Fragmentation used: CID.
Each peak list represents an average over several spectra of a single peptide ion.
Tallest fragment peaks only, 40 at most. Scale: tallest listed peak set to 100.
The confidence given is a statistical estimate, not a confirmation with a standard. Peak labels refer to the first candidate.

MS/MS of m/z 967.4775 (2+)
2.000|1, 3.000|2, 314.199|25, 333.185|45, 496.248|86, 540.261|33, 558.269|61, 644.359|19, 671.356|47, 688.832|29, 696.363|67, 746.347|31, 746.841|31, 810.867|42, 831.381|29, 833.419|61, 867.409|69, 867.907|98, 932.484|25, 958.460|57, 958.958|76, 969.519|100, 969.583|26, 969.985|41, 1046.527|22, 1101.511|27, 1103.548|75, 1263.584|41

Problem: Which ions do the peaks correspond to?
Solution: 314.199 [b3], 333.185 [y2], 496.248 [y3], 540.261 [b5-H2O], 558.269 [b5], 671.356 [b6], 688.832 [y11++], 696.363 [y5], 746.347 [y12++], 746.841 [y12++ 13C], 810.867 [y13++], 831.381 [b7], 833.419 [y6], 867.409 [y14++], 867.907 [y14++ 13C], 932.484 [y7], 958.460 [p-H2O++], 958.958 [p-NH3++], 1046.527 [y8], 1101.511 [b10], 1103.548 [y9], 1263.584 [y10]

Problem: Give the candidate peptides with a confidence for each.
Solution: {"SILEDLC[Carbamidomethyl]GNVHSIYWK": "very strong"}

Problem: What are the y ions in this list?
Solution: y2, y3, y5, y6, y7, y8, y9, y10, y11, y12, y13 and y14.

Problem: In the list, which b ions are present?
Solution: b3, b5, b6, b7 and b10.